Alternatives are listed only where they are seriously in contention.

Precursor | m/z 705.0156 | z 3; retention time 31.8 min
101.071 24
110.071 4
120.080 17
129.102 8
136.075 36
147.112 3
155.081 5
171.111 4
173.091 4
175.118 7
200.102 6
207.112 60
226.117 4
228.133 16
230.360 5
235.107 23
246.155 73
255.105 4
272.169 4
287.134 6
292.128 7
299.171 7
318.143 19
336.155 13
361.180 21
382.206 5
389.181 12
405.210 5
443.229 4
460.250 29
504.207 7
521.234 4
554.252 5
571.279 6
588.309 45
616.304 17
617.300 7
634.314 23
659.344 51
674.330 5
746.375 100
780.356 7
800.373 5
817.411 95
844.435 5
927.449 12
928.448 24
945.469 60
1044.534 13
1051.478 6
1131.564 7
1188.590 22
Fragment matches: immonium Q (101.071); immonium F (120.080); immonium Y (136.075); internal-TA-H2O (155.081); internal-TA (173.091); y1 (175.118); internal-QA (200.102); a2 (207.112); internal-NL (228.133); b2 (235.107); y2 (246.155); internal-TAN (287.134); internal-YQ (292.128); internal-ANL (299.171); b3-H2O (318.143); b3 (336.155); y3 (361.180); b4-H2O (389.181); internal-LYQ (405.210); y4 (460.250); b5-NH3 (504.207); b5 (521.234); y5-NH3 (571.279); y5 (588.309); b6-H2O (616.304); b6 (634.314); y6 (659.344); y7 (746.375); b7-NH3 (780.356); y8 (817.411); y9-H2O (927.449); y9-NH3 (928.448); y9 (945.469); y10 (1044.534); b10-H2O (1051.478); y11 (1131.564); y12 (1188.590)
Sequence: SFTANLYQGSVQASAQVDAR [0.99]
Modified residues: none; Molecular formula: C90H141N27O32; Precursor error: +0.7 ppm; Backbone bonds with an ion: 16 of 19; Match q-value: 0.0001; Observed mass: 2112.025 Da; Order not shown by the fragments: S1-F2, A4-N5, Y7-Q8

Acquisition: The analysed material came from Vibrio cholerae O1 biovar El Tor str. N16961. Digestion was done with trypsin. Peptides were fragmented with HCD and the spectra were recorded on Q Exactive Plus.